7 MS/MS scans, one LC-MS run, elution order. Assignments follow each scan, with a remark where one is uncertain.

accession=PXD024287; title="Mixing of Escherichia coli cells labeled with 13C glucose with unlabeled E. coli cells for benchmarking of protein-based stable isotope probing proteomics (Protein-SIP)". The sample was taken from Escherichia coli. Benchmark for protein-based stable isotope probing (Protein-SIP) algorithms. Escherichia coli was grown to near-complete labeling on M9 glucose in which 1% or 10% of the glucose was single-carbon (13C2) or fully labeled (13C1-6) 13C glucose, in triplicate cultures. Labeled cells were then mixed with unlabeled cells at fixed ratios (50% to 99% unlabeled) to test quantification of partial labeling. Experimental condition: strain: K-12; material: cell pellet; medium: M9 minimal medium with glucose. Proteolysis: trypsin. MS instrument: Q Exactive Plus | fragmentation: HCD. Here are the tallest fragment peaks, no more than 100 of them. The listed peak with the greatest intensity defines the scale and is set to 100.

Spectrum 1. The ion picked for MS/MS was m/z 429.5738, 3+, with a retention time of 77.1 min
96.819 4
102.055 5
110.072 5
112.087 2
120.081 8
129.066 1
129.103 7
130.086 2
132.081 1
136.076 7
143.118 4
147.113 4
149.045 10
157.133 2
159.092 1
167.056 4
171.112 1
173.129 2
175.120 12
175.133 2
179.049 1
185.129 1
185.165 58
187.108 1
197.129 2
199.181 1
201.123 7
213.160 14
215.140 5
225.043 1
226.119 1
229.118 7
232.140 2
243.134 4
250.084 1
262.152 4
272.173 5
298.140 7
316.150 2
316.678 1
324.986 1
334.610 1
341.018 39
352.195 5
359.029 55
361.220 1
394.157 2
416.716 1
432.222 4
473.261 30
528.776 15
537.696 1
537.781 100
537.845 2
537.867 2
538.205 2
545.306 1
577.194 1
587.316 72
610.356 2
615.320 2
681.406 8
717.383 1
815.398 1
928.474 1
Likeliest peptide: IVELEAPQLPR plus a sodium ion in place of a proton (+21.982 Da), site not determined, fairly high, 90%
Labelled peaks: {"y9++": 537.781, "y10++": 587.316, "a2": 185.165, "y8++": 473.261, "y9-H2O++": 528.776, "b2": 213.160, "y1": 175.120, "y6": 681.406, "int(VE-CO)": 201.123, "int(VE)": 229.118, "int(EL-CO)": 215.140, "y2": 272.173, "E immonium": 102.055, "int(EL)": 243.134, "R-NH3 immonium": 112.087, "int(ELE(na))": 394.157, "y8-NH3": 928.474, "y7-NH3": 815.398, "int(PQ)": 226.119, "y7++": 416.716}

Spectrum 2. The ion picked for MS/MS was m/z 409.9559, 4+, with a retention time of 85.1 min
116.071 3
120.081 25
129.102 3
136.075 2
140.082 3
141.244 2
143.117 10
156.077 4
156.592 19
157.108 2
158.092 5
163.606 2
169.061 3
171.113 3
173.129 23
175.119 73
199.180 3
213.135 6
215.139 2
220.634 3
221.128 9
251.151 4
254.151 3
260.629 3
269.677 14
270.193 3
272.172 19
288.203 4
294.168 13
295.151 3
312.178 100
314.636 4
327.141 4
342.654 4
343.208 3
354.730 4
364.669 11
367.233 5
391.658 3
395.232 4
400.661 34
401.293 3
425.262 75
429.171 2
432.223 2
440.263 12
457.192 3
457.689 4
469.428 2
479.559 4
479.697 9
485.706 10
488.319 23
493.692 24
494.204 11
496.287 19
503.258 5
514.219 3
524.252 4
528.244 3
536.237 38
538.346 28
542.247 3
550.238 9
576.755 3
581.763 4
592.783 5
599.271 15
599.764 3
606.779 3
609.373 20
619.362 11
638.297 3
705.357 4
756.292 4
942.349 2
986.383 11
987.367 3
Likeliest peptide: ITFIDGDEGILLHR plus a calcium ion in place of two protons (+37.947 Da), site not determined, fairly high, 90%
Labelled peaks: {"y2": 312.178, "y3": 425.262, "y1": 175.119, "y4": 538.346, "F immonium": 120.081, "y2++": 156.592, "y4++": 269.677, "y2-H2O": 294.168, "b9": 986.383, "int(GI-CO)": 143.117, "y3++": 213.135, "y1-NH3": 158.092, "y9++": 524.252, "y6++": 354.730, "int(LH)": 251.151, "y10++": 581.763, "y2-NH3": 295.151, "int(GI)": 171.113, "y11++": 638.297, "b2": 215.139, "y1-H2O": 157.108}

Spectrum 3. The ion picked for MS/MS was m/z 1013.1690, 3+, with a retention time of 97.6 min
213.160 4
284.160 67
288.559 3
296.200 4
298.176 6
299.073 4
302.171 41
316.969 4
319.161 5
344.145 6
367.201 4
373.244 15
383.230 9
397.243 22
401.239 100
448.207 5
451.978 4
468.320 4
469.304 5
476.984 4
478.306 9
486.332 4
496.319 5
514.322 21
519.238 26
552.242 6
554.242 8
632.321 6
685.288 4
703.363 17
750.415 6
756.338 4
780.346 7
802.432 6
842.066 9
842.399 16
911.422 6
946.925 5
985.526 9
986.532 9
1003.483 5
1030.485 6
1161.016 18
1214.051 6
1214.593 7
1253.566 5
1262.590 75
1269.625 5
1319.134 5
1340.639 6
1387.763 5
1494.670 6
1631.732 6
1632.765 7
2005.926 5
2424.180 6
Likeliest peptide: TTVVIPPQNDIDLHANDMNFVAIAEN(deam)GK, fairly high, 85%
PTMs: deamidation on N26
Elemental formula: C132H209N35O45S
Error: -0.4 ppm
Order not fixed by the main ion series: T1-V3, P7-L13, A15-F20, N26-K28
Labelled peaks: {"b4": 401.239, "y23++": 1262.590, "b3-H2O": 284.160, "b3": 302.171, "y5": 519.238, "b5": 514.322, "y7": 703.363, "a4": 373.244, "b4-H2O": 383.230, "int(PPQND)": 552.242, "y22++": 1214.051, "y14": 1494.670, "y6": 632.321, "int(DID)": 344.145, "y15": 1631.732, "y8": 802.432, "y4": 448.207, "y3": 319.161, "b5-H2O": 496.319, "y24++": 1319.134, "y23-H2O++": 1253.566, "int(VI)": 213.160}

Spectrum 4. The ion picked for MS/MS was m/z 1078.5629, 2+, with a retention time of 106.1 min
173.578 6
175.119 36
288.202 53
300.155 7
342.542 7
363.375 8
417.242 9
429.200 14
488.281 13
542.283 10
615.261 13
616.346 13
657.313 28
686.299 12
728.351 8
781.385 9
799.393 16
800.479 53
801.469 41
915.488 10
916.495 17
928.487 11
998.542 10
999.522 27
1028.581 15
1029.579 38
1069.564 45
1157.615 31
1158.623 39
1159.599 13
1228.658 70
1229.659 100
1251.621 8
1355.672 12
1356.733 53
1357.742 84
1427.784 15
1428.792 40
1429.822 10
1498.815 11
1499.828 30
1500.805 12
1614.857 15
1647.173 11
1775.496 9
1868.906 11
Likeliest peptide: LGEELDAAKAELDALQAEIR isolated at M+1, high, 99%
PTMs: none
Elemental formula: C92H155N25O34
Order not fixed by the main ion series: L1-E3, A14-L15
Labelled peaks: {"y11 isotope": 1229.659, "y12 isotope": 1357.742, "y11": 1228.658, "y12": 1356.733, "y2": 288.202, "prec-NH3++": 1069.564, "y13 isotope": 1428.792, "y10 isotope": 1158.623, "y9 isotope": 1029.579, "y1": 175.119, "y10": 1157.615, "y14 isotope": 1499.828, "b6": 657.313, "y8 isotope": 916.495, "b8": 799.393, "y9": 1028.581, "y13": 1427.784, "b4": 429.200, "y5": 616.346, "y4": 488.281, "b13": 1355.672, "y14": 1498.815, "y17++": 928.487, "b5": 542.283, "y8": 915.488, "y3": 417.242, "b8-H2O": 781.385, "b7": 728.351, "b3": 300.155}

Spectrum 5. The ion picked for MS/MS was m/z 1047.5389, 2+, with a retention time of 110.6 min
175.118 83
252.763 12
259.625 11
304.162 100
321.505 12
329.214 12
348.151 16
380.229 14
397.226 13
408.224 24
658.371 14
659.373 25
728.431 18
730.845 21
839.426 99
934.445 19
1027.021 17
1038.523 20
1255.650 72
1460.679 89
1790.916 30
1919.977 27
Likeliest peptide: ILSAFIGDEIPQEILEER, carrying a sodium ion in place of a proton (+21.982 Da) at an undetermined site, very low, 25%
Labelled peaks: {"y2": 304.162, "b8": 839.426, "y1": 175.118, "y10": 1255.650, "b16": 1790.916, "b17": 1919.977, "y5": 659.373, "prec-H2O++": 1038.523, "y16++": 934.445}

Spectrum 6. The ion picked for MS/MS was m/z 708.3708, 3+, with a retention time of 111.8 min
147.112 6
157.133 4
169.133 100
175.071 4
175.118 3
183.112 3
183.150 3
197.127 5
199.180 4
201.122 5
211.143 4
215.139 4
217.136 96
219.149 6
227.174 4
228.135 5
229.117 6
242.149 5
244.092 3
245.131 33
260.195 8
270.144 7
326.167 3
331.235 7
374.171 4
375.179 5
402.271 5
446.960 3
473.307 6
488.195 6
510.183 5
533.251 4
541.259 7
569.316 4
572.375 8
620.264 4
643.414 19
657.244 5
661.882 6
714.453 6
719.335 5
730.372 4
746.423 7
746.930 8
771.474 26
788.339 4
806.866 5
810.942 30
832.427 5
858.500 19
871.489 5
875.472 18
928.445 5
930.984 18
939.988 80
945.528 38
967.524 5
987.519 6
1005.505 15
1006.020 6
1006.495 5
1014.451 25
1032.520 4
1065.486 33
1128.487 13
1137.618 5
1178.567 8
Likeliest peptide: not identified

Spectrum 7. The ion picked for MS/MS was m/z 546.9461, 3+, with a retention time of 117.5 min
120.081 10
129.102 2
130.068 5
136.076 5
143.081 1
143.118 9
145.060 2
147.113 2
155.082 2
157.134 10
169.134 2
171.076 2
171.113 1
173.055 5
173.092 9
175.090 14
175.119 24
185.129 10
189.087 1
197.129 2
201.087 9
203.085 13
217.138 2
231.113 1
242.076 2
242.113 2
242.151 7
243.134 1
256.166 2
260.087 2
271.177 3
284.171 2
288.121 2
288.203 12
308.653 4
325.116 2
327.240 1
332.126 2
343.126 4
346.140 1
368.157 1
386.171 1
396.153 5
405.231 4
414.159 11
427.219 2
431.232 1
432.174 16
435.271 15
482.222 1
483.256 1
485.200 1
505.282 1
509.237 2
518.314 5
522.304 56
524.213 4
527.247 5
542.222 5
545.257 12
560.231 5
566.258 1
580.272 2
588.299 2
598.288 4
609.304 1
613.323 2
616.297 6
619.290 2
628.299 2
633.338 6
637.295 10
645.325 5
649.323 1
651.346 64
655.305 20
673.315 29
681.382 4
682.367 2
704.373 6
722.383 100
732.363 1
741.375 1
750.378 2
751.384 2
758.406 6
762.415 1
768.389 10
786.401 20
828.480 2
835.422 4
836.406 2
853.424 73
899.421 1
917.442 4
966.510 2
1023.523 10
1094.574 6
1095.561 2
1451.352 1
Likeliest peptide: N(deam)GSTAIAGIMAESFLR, fairly high, 90%
PTMs: deamidation on N1
Elemental formula: C70H115N19O24S
Error: +5.0 ppm
Order not fixed by the main ion series: N1-G2, T4-A5
Labelled peaks: {"y6": 722.383, "y7": 853.424, "y5": 651.346, "y4": 522.304, "b8": 673.315, "y1": 175.119, "b9": 786.401, "b8-H2O": 655.305, "b5": 432.174, "y3": 435.271, "int(MA-CO)": 175.090, "int(MA)": 203.085, "b6": 545.257, "y2": 288.203, "b5-H2O": 414.159, "F immonium": 120.081, "int(AI)": 185.129, "b9-H2O": 768.389, "int(AI-CO)": 157.134, "y9": 1023.523, "int(AE)": 201.087, "int(TA)": 173.092, "int(GI-CO)": 143.118, "int(IAG)": 242.151, "y10": 1094.574, "y5-H2O": 633.338, "b7": 616.297, "y6-H2O": 704.373, "a9": 758.406, "b6-H2O": 527.247, "a8": 645.325, "b2": 173.055, "b7-H2O": 598.288, "b4-H2O": 343.126, "y7-H2O": 835.422, "b10": 917.442, "y2-NH3": 271.177, "y8": 966.510, "int(ST-H2O)": 171.076, "a7": 588.299, "y7++": 427.219, "a2": 145.060, "int(TA-H2O)": 155.082, "b3-H2O": 242.076, "b3": 260.087, "int(MAE)": 332.126, "int(AES)": 288.121, "y7-NH3": 836.406, "int(AIA)": 256.166, "y4-NH3": 505.282, "b10-H2O": 899.421, "int(GI)": 171.113, "int(ST)": 189.087}